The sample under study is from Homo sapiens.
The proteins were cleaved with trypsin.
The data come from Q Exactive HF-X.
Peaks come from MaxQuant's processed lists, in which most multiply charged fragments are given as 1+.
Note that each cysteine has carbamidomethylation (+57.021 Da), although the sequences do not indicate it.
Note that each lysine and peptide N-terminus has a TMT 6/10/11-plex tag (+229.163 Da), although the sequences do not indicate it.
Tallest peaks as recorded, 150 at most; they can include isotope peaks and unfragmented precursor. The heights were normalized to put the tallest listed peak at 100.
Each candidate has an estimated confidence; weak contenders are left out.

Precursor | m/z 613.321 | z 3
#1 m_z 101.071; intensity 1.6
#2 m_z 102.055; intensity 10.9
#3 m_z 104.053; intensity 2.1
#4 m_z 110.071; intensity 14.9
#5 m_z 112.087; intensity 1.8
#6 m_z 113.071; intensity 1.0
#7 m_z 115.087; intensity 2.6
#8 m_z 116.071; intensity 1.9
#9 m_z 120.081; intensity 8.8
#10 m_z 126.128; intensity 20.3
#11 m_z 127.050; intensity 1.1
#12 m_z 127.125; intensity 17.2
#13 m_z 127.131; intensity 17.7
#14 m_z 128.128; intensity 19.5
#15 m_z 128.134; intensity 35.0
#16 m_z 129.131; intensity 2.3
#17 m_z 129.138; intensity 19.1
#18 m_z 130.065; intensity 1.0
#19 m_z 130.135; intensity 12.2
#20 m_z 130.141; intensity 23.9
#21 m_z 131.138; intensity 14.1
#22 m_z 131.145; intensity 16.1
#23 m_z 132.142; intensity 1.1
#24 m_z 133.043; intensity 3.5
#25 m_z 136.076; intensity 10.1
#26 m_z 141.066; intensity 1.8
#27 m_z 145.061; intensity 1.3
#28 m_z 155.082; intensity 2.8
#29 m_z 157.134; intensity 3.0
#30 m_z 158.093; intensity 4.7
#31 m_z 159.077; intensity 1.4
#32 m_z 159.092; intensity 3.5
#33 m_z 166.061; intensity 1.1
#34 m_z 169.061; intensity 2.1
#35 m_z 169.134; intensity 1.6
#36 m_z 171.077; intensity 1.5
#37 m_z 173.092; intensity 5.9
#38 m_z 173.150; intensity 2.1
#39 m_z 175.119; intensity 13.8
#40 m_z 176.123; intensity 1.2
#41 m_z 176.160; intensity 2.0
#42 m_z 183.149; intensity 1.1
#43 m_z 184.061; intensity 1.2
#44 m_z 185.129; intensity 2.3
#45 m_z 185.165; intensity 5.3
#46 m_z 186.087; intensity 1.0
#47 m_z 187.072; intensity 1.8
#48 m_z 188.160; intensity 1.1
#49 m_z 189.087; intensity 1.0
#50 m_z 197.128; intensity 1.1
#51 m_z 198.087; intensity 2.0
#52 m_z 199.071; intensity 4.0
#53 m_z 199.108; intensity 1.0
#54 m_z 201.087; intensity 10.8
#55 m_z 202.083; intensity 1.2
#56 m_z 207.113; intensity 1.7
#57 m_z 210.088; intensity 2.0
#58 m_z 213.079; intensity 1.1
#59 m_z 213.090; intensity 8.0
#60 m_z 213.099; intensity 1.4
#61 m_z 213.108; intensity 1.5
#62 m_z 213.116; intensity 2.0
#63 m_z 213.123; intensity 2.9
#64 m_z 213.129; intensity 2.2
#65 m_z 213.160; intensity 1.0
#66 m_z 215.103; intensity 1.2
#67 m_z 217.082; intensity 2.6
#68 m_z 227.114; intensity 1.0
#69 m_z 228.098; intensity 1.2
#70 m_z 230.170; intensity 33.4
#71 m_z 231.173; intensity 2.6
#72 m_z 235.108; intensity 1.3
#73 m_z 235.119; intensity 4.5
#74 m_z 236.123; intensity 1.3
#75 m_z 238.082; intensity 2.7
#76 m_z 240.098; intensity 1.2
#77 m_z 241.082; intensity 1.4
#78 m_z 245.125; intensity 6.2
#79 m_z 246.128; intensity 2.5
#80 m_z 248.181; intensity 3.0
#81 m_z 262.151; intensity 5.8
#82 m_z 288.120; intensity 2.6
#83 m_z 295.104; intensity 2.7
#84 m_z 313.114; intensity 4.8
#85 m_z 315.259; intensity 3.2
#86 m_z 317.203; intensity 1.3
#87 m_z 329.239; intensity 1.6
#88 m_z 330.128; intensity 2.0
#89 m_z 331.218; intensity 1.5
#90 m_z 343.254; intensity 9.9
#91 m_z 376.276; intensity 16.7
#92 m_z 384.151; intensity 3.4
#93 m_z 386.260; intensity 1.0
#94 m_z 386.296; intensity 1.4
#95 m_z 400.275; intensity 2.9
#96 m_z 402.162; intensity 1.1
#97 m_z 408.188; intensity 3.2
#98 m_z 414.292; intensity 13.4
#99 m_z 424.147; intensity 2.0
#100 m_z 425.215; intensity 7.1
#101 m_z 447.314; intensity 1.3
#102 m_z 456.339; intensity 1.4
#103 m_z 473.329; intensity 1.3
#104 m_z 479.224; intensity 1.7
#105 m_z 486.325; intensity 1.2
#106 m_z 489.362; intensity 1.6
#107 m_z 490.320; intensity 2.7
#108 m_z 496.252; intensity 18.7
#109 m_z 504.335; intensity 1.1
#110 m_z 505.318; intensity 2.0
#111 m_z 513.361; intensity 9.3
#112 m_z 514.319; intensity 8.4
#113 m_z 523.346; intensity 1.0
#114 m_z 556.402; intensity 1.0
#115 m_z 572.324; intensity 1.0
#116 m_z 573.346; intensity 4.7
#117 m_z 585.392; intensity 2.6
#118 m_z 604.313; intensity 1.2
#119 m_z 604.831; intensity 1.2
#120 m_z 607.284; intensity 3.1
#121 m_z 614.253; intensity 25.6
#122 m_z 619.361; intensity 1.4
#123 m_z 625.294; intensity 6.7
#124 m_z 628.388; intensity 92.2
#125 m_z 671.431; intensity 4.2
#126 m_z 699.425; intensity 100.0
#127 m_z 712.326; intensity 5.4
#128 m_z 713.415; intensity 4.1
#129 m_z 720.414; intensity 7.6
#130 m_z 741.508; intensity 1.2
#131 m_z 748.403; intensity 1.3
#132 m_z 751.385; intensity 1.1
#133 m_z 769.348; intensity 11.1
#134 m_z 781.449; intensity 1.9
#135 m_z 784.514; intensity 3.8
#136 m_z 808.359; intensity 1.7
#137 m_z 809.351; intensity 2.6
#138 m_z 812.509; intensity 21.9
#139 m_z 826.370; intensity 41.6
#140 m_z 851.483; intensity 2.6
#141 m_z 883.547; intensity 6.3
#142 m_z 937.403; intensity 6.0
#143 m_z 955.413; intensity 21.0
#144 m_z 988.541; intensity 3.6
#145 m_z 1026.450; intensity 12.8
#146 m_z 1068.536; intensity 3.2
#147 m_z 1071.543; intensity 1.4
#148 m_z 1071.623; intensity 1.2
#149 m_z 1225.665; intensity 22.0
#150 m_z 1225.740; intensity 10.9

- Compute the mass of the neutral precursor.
  Computed: 1836.941 Da. Method: (m/z − 1.00728) × 3.

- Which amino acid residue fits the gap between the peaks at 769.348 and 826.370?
  Peak-to-peak difference 57.022; matches glycine (G), residue mass 57.021.

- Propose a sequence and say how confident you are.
  1. LAVDALAEGGSEAYSR: 0.99

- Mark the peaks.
  imm(E) 102.055
imm(R-NH3) 112.087
tag reporter 126.128
GS-H2O internal 127.050
tag reporter 127.125
tag reporter 127.131
tag reporter 128.128
tag reporter 128.134
tag reporter 129.131
tag reporter 129.138
tag reporter 130.135
tag reporter 130.141
tag reporter 131.138
tag reporter 131.145
tag reporter isotope 132.142
imm(Y) 136.076
GS internal 145.061
AL-CO internal 157.134
y1-NH3 158.093
DA-CO internal 159.077
AE-CO internal 173.092
y1 175.119
y1 isotope 176.123
AL internal 185.129
DA internal 187.072
SE-CO internal 189.087
SE-H2O internal 199.071
AE internal 201.087
GGS internal 202.083
AY-CO internal 207.113
y3++ 213.108
VD internal 215.103
SE internal 217.082
intact tag 230.170
intact tag isotope 231.173
AY internal 235.108
y2-NH3 245.125
y2-NH3 isotope 246.128
y2 262.151
SEA internal 288.120
a1 315.259
b1 343.254
a2 386.296
y3-NH3 408.188
b2 414.292
y3 425.215
y4-NH3 479.224
y4 496.252
b3 513.361
y5-H2O 607.284
y5 625.294
b4 628.388
a5 671.431
b5 699.425
y6 712.326
y7 769.348
a6 784.514
y8-H2O 808.359
y8-NH3 809.351
b6 812.509
y8 826.370
b7 883.547
y9-H2O 937.403
y9 955.413
y10 1026.450

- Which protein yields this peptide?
  Protein FAM83H (FAM83H, Q6ZRV2), residues 30 to 45.

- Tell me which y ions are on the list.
  y1, y2, y3, y4, y5, y6, y7, y8, y9 and y10.

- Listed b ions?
  b1, b2, b3, b4, b5, b6 and b7.